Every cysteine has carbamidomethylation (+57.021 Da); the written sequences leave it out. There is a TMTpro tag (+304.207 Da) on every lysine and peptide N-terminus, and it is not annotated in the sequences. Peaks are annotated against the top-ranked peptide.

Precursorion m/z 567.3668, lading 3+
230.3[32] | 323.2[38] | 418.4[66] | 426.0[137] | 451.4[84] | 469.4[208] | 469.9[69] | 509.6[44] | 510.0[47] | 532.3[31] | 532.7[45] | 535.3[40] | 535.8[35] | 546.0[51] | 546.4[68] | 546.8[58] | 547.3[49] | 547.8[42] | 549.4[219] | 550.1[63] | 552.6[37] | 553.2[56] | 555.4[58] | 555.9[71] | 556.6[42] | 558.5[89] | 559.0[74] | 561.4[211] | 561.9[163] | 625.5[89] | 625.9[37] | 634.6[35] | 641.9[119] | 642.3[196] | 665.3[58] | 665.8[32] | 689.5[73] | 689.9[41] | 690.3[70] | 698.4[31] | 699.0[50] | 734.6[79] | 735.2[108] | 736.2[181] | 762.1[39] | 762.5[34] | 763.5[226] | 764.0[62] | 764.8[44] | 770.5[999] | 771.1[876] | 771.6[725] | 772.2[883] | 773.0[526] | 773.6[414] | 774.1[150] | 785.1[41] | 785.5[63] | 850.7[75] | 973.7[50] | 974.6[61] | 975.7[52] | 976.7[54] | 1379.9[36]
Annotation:
451.4  y(1)
763.5  y(4)
642.3  y(6)(2+)
418.4  b(1)
469.4  b(3)(2+)
625.5  b(6)(2+)
426.0  y(5)(2+) or b(2)(2+)
Likeliest peptide: LKSPSQK, 85%
Chemical formula: C58[13C]21H137N13[15N]6O20
Mass error: -1.7 ppm
Bond coverage: 3 of 6
Species: Homo sapiens

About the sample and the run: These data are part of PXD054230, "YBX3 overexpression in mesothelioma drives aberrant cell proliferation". The sample was sourced from Homo sapiens. Proteolysis: trypsin. Fragmentation: CID; instrument: Orbitrap Fusion Lumos. The fragment scans are low resolution (about ±0.5 m/z).